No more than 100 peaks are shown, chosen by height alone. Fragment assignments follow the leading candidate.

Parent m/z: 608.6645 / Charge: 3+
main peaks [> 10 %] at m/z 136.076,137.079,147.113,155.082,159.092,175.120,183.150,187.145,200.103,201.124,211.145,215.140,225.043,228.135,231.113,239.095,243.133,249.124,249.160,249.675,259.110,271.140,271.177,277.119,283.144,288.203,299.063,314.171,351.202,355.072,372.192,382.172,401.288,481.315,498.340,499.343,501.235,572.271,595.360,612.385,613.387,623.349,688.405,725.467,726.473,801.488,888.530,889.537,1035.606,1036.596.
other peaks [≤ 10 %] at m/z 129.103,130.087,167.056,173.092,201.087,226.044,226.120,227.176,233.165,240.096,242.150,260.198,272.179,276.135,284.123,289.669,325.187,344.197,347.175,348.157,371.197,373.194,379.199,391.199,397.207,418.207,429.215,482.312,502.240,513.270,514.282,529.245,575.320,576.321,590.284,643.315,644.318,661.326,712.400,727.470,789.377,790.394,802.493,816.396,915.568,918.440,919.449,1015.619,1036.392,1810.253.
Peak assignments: 175.120 -> y1 +R | 288.203 -> y2 +L | 401.288 -> y3 +I | 498.340 -> y4 +P | 249.675 -> y4++ | 612.385 -> y5 +N | 725.467 -> y6 +I | 888.530 -> y7 +Y | 1035.606 -> y8 +F | 277.119 -> b2 +EF | 590.284 -> b5 +IEA | 661.326 -> b6 +A | 789.377 -> b7 +Q | 271.177 -> y2-NH3 | 481.315 -> y4-NH3 | 595.360 -> y5-NH3 | 259.110 -> b2-H2O | 372.192 -> b3-H2O | 501.235 -> b4-H2O | 572.271 -> b5-H2O | 643.315 -> b6-H2O | 918.440 -> b8-H2O | 249.124 -> a2 | 183.150 -> internal PI-CO | 200.103 -> internal AQ | 211.145 -> internal PI | 215.140 -> internal IE-CO | 227.176 -> internal IL | 228.135 -> internal IN | 243.133 -> internal IE | 271.140 -> internal AAQ | 276.135 -> internal QF | 314.171 -> internal IEA | 325.187 -> internal INP | 347.175 -> internal AQF | 391.199 -> internal YIN | 418.207 -> internal AAQF | 136.076 -> imm. Y | 137.079 -> imm. Y isotope | 373.194 -> b3-H2O isotope | 499.343 -> y4 isotope | 502.240 -> b4-H2O isotope | 613.387 -> y5 isotope | 726.473 -> y6 isotope | 727.470 -> y6 2nd isotope | 889.537 -> y7 isotope | 919.449 -> b8-H2O isotope
Likeliest peptide: EFIEAAQFYINPILR, very strong
Mods: none
Calculated monoisotopic mass: 1822.9618 Da
Error: +5.4 ppm
Share of listed intensity explained: 66%
Bonds covered: 11 of 14
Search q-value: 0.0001
Neutral mass: 1822.972 Da
Another precursor seems to contribute: EATLLLEWIK (2+, m/z 608.36): 147.113 -> y1 | 201.087 -> b2 | 260.198 -> y2 | 575.320 -> y4 | 688.405 -> y5 | 801.488 -> y6 | 1015.619 -> y8

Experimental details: Proteins were subjected to digestion with trypsin. Fragmentation was done with HCD.